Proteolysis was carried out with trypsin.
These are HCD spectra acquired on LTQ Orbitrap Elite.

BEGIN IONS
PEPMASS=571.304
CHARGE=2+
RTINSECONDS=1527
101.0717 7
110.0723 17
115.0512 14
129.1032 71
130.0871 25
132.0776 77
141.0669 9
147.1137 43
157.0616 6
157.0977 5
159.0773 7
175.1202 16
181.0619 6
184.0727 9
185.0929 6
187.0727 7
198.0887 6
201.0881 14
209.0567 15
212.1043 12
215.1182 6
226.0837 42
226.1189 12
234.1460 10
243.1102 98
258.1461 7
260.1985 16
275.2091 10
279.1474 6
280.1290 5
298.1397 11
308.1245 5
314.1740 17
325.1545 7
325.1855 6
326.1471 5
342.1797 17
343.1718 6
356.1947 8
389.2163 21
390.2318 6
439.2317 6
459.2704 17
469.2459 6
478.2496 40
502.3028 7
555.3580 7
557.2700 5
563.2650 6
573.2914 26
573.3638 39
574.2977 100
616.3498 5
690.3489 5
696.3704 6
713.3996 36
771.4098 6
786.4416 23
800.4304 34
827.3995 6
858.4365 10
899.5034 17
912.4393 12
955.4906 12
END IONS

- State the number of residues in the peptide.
  The peptide is 10 residues long.

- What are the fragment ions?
  147.1137 is y1 +K | 389.2163 is y3 +NQ | 502.3028 is y4 +I | 616.3498 is y5 +N | 713.3996 is y6 +P | 800.4304 is y7 +S | 899.5034 is y8 +V | 243.1102 is b2 +NQ | 342.1797 is b3 +V | 129.1032 is y1-H2O | 130.0871 is y1-NH3 | 258.1461 is y2-NH3 | 696.3704 is y6-NH3 | 226.0837 is b2-NH3 | 325.1545 is b3-NH3 | 215.1182 is a2 | 356.1947 is int. INQ | 439.2317 is int. PNIN | 101.0717 is immonium Q

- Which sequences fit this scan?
  NQVSPNINQK
How sure: almost certain, 99%
Other possibilities: none

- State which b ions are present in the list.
  b2 and b3.